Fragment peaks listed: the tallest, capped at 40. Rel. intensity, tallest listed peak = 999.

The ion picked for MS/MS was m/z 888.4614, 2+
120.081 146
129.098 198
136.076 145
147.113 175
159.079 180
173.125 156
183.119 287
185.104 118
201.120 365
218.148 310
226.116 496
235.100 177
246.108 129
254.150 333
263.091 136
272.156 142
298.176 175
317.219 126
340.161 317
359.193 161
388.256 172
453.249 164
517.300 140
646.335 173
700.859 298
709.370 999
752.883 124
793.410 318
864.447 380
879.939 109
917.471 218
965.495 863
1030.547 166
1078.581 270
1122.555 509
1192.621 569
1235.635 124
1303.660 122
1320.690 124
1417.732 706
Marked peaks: imm. F = 120.081; y1 = 147.113; y2 = 218.148; int(SAS) = 246.108; b3-H2O = 254.150; y3 = 317.219; int(PQN) = 340.161; b4 = 359.193; y4 = 388.256; int(PQNL) = 453.249; y5 = 517.300; y6 = 646.335; y13-NH3 2+ = 700.859; y13 2+ = 709.370; y14 2+ = 752.883; y7 = 793.410; y8 = 864.447; y9 = 965.495; y10 = 1078.581; y11 = 1192.621; y12-NH3 = 1303.660; y12 = 1320.690; y13 = 1417.732
Interpretation: ISASPQNLTAFEEAVAK (confident, 99%)
PTMs: none | Formula: C78H126N20O27 | Theoretical neutral mass: 1774.9101 Da | Error: -1.1 ppm | Matched intensity: 66% | Bonds covered: 14 of 16 | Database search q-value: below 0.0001 | Order not fixed by the main ion series: I1-A3

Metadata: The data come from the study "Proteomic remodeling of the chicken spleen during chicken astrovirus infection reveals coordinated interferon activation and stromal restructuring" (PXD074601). The sample material stems from Gallus gallus. Conditions of this sample: strain: specific-pathogen-free White Leghorn; material: spleen; time: 4 days post-infection. Proteolysis: trypsin. Run on Q Exactive.